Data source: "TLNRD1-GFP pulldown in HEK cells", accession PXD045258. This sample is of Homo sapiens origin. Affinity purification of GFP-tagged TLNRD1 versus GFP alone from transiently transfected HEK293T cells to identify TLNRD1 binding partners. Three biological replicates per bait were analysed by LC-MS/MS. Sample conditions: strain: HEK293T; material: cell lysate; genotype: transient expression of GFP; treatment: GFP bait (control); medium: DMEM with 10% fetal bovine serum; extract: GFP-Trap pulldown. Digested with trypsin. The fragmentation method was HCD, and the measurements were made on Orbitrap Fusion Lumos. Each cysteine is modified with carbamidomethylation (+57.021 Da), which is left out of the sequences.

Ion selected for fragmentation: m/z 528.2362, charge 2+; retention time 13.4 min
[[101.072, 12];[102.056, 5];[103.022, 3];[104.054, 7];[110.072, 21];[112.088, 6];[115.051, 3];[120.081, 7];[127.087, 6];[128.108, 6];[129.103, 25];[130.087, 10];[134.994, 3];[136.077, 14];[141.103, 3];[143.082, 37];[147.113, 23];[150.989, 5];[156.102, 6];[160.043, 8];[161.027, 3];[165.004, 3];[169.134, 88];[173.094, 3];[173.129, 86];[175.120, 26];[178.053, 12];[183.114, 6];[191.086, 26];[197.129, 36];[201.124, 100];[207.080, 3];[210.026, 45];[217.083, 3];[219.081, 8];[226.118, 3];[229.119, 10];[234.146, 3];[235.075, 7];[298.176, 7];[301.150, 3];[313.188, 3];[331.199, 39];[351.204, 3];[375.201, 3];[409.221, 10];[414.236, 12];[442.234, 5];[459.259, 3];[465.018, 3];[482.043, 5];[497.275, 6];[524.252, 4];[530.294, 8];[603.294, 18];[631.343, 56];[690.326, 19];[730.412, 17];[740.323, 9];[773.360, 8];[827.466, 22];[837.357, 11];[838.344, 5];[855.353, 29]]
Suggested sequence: SIDTDDYAR
Conf.: 98%
Theoretical neutral mass: 1054.4567 Da | Mass error: +1.1 ppm | Species: Homo sapiens | Neutral mass: 1054.458 Da
Marked peaks: 112.088 immonium R-NH3; 136.077 immonium Y; 173.129 a2; 175.120 y1; 183.114 b2-H2O; 201.124 b2; 409.221 y3; 524.252 y4; 740.323 y6; 855.353 y7